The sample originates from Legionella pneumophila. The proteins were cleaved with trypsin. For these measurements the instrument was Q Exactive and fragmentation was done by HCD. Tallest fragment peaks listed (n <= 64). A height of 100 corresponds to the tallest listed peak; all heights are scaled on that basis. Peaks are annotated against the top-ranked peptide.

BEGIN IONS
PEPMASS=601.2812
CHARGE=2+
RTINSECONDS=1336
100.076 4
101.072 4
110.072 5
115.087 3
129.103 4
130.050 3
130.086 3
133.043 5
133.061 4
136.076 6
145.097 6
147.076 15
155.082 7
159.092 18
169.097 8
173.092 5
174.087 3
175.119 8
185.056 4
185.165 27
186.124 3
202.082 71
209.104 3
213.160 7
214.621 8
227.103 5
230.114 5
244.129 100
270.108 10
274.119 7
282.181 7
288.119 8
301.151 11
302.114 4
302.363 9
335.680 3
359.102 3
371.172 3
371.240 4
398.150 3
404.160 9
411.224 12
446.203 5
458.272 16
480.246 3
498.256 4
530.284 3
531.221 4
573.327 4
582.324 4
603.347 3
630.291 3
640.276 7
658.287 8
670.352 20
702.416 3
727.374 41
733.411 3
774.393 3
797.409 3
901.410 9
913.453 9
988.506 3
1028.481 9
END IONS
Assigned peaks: 147.076 is y1 +Q, 244.129 is y2 +P, 404.160 is y3 +C(cam), 901.410 is y8, 202.082 is b2 +SN, 301.151 is b3 +V, 582.324 is b6 +PAL, 130.050 is y1-NH3, 227.103 is y2-NH3, 185.056 is b2-NH3, 174.087 is a2, 282.181 is PAL internal, 411.224 is PALE internal, 498.256 is PALES internal, 658.287 is PALESC(cam) internal, 101.072 is immonium Q, 133.043 is immonium C(cam)
Peptide: SNVPALESC(cam)PQ
How sure: confident
Chemical formula: C49H80N14O19S
Theoretical neutral mass: 1200.5445 Da
Precursor error: +2.8 ppm
Intensity explained: 45%
Neutral mass: 1200.548 Da
Termini: one end was not made by the enzyme
Order taken from the database: S1-N2, P4-L6, E7-S8